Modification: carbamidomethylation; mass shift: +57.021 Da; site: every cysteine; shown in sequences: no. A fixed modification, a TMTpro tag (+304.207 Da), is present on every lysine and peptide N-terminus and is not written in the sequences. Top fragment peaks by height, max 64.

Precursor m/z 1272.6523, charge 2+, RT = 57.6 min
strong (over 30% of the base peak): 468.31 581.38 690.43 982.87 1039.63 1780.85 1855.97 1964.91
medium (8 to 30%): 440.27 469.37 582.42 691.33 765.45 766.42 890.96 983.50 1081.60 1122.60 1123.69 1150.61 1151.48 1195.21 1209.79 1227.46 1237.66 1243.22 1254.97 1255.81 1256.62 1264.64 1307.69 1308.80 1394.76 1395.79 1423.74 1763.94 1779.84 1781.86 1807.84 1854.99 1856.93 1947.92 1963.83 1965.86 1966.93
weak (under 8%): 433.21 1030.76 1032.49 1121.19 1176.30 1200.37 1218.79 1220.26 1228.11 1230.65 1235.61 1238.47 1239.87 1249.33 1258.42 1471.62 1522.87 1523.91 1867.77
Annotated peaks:
433.21: y5
690.43: y7
1122.60: y8
1307.69: y10
1394.76: y11
1522.87: y12
1779.84: y14
1963.83: y16
982.87: y16^2
468.31: b1
581.38: b2
765.45: b4
1150.61: b7
1237.66: b8
1854.99: b11
440.27: a1
469.37: b1+i
582.42: b2+i
691.33: y7+i
1123.69: y8+i
1238.47: b8+i
Rank 1: YLPSPCQSGQKPCGSGGR, probability 99%
Modifications: only the fixed ones | Molecular formula: C95[13C]14H176N28[15N]4O33S2 | Precursor mass error: +1.2 ppm | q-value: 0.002 | Residues the ladder does not order: P3-S4, P5-C6, G9-Q10, P12-C13, G14-R18

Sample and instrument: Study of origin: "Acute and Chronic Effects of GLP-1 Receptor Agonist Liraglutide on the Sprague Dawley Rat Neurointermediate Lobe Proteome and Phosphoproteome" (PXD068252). This sample is of Rattus norvegicus origin. enzyme=trypsin. Acquisition details: instrument Orbitrap Fusion Lumos, fragmentation CID. Low-resolution MS/MS; allow 0.5 m/z on fragment masses.